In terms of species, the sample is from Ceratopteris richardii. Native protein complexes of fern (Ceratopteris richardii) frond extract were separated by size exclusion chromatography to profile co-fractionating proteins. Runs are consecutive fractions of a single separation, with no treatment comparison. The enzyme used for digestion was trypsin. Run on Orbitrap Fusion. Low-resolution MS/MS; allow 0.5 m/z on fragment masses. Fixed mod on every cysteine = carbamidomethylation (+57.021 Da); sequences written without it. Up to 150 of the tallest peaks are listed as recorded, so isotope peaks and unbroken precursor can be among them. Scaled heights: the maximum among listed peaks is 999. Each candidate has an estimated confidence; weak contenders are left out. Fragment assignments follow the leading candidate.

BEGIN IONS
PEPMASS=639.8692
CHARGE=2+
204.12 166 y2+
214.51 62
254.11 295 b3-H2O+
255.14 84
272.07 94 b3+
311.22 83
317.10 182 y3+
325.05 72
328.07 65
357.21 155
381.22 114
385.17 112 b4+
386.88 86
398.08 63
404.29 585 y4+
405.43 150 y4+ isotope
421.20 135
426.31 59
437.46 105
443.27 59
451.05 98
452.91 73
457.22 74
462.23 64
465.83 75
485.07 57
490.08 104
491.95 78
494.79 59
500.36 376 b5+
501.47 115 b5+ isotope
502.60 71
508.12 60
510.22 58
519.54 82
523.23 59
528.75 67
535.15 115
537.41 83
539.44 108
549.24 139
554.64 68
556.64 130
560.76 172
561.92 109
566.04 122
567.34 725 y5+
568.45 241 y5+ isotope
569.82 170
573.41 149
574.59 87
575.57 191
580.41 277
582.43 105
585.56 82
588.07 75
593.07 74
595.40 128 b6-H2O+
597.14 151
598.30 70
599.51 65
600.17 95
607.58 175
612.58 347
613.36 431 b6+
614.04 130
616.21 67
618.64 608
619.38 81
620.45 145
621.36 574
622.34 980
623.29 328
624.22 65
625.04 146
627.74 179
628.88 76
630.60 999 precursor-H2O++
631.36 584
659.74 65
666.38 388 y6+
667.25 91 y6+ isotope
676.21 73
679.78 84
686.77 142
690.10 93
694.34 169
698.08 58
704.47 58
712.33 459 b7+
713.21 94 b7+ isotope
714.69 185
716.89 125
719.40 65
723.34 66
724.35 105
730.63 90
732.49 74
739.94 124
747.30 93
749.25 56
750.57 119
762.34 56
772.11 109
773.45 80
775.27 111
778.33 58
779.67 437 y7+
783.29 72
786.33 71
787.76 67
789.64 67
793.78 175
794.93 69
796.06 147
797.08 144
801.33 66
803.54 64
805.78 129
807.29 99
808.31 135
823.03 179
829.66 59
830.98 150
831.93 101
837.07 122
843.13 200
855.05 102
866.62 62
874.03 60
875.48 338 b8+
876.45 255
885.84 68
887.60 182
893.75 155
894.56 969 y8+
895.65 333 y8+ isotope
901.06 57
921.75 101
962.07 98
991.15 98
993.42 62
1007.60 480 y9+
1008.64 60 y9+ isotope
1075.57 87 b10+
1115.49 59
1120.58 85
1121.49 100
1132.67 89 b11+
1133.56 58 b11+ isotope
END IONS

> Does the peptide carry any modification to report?
Negative.

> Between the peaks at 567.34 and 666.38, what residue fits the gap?
Subtraction gives 99.04, which matches the residue mass of valine (V) (99.07).

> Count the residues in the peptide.
The peptide has 12 residues.

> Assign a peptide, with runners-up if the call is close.
ASLLDLVYSLGK
Confidence in the match: 0.99
Runners-up: n/a